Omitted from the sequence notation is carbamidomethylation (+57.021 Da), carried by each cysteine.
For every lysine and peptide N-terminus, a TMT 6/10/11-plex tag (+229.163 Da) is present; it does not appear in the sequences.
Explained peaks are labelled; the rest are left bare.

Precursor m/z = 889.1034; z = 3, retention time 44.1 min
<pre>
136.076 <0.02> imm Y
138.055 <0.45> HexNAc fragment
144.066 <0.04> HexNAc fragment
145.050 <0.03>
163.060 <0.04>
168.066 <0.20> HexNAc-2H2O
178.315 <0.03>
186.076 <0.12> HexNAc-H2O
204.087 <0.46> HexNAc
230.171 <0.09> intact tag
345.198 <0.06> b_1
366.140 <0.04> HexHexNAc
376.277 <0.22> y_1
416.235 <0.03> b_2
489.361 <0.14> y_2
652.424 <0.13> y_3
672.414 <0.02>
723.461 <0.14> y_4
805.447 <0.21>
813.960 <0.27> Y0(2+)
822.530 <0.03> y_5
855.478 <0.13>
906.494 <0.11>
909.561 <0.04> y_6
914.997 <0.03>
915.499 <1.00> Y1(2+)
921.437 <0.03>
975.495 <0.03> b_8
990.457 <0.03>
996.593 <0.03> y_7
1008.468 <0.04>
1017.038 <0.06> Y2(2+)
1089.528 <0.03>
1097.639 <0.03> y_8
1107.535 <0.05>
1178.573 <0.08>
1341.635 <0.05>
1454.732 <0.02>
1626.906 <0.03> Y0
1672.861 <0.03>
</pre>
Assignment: DAN[Glycan:HexNAc2Hex3Fuc1]TSSVAYIK
Confidence in the match: highly likely, 90%
Formula: C106[13C]8H187N17[15N]2O52
Theoretical neutral mass: 2664.2782 Da
Matched intensity: 79%
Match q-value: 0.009
Order not shown by the fragments: none

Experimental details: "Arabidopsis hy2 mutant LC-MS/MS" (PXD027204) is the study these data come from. Sample organism: Arabidopsis thaliana. Sample conditions: strain: Col-4; material: seedlings; genotype: wild type; medium: half-strength Murashige and Skoog, 1% sucrose, agar; fraction: 5. Protease: trypsin. Instrument = Orbitrap Fusion Lumos; fragmentation = HCD.